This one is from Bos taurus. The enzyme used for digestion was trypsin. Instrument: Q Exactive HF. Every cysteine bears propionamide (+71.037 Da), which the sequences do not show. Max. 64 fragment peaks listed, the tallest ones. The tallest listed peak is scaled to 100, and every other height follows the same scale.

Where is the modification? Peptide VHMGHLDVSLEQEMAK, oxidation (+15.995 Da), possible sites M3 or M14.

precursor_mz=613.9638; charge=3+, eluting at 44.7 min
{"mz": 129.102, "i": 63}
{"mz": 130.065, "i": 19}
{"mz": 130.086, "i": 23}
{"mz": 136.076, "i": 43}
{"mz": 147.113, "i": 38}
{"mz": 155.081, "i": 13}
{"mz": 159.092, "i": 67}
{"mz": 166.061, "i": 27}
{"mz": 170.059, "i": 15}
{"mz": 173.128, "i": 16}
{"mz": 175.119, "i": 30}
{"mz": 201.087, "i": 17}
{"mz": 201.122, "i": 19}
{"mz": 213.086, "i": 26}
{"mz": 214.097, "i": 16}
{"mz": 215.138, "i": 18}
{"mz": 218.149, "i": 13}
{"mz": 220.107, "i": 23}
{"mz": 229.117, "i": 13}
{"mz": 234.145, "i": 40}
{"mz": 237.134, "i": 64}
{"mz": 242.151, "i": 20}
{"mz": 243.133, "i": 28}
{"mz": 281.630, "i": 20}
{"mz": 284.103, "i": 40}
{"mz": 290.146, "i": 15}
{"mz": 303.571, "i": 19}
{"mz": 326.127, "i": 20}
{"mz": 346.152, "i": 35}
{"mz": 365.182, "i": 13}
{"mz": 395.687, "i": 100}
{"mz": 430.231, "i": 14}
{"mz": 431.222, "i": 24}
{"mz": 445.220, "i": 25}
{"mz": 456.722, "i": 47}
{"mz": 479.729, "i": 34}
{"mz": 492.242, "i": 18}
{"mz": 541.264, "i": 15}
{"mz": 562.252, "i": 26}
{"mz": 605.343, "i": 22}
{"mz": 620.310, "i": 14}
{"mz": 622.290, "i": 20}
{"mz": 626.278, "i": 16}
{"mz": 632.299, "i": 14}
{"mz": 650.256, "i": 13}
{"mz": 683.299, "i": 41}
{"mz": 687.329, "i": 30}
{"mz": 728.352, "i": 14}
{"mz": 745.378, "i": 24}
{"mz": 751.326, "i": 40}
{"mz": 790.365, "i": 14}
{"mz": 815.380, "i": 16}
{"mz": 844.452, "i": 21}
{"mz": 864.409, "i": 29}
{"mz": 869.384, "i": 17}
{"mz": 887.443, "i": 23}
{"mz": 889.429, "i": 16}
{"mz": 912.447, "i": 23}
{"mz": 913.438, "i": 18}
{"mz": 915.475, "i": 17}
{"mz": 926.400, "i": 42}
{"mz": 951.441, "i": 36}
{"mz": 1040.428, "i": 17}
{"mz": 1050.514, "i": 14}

The observation of b7(2+) at 395.687, y6 at 751.326 and y8 at 951.441 is consistent with M14 and inconsistent with M3. The modification is assigned to M14: VHMGHLDVSLEQEM[Oxidation]AK.

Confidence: almost certain
Peak annotations:
y1-H2O: 129.102
y1-NH3: 130.086
y1: 147.113
y2-NH3: 201.122
y2: 218.149
b2: 237.134
b5(2+): 281.630
internal-HMG: 326.127
y3: 365.182
b7(2+): 395.687
y4-CH4SO: 430.231
b8(2+): 445.220
b9-H2O(2+): 479.729
b5: 562.252
y5: 622.290
y6-CH4SO: 687.329
y13-NH3(2+): 728.352
y6: 751.326
b7: 790.365
y7: 864.409
y8-CH4SO: 887.443
b8: 889.429
y8: 951.441
y9: 1050.514